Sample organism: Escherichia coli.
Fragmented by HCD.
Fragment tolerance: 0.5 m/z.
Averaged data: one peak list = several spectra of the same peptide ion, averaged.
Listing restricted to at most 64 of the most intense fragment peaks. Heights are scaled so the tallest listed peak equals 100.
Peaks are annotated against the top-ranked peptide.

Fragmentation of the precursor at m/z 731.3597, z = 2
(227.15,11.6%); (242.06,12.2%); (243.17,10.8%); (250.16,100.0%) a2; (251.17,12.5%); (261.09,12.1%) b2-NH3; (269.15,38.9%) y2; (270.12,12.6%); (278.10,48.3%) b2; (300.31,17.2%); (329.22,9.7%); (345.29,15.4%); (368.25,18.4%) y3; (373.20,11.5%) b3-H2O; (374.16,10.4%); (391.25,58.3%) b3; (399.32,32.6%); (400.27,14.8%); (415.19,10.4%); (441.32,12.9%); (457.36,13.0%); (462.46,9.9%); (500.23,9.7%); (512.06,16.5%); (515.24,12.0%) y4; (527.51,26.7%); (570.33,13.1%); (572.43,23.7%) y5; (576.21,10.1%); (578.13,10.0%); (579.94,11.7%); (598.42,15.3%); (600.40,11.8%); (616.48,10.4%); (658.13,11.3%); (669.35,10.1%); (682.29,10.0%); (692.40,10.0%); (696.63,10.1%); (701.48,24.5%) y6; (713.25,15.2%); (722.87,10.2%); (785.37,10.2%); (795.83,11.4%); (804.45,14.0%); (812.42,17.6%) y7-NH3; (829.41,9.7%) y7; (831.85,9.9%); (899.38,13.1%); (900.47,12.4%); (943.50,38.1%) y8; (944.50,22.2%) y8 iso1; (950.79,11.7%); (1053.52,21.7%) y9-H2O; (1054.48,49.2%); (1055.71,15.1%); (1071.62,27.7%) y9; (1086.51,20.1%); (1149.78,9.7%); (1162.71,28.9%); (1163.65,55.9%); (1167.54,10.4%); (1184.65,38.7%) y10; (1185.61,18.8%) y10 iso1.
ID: NYLQNQEGFVHI
Confidence: 0.99
Monoisotopic mass: 1460.7048 Da
Matched intensity: 44%
Bonds covered: 9 of 11
Protein: Homoserine kinase (thrB, P00547)
Protein positions: 286-297
Protein's organism: Escherichia coli
Order not shown by the fragments: N1-Y2, H11-I12